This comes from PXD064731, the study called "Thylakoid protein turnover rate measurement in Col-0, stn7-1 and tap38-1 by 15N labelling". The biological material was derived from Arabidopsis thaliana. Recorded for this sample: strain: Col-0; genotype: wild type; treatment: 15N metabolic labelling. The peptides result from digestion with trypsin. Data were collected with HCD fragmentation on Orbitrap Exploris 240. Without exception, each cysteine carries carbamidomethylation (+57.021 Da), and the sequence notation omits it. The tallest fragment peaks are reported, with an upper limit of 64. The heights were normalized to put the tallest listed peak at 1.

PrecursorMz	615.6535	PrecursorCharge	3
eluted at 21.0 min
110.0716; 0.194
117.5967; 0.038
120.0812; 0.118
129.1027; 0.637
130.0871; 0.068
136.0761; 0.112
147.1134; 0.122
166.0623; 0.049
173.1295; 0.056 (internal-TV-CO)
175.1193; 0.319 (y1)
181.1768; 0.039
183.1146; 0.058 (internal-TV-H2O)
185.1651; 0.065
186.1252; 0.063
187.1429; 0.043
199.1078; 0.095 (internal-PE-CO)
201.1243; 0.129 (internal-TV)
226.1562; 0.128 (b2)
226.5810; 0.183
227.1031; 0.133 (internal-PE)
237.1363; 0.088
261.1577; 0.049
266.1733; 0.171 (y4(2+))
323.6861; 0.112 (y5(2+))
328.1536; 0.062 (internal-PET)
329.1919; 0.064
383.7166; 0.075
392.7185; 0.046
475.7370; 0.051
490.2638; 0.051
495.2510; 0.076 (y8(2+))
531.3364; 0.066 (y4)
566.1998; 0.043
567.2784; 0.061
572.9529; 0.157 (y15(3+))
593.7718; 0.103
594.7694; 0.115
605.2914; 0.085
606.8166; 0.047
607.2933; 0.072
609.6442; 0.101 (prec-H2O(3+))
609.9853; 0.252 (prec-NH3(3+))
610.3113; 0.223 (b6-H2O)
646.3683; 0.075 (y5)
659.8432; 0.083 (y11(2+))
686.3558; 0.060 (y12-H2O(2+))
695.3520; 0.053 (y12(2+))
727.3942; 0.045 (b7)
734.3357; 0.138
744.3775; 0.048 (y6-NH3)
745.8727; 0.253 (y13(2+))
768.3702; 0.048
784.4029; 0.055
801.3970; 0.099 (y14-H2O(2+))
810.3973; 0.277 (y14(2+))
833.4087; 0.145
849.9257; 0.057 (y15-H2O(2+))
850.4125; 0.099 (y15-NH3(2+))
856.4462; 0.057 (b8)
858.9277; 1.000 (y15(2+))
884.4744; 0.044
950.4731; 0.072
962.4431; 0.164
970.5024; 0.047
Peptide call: KPETATVEVEDDSIRR
Confidence: 99%
Formula: C76H129N23O30 | Theoretical neutral mass: 1843.9276 Da | Mass error: +6.0 ppm | Order taken from the database: T6-V7, V9-D11, S13-R15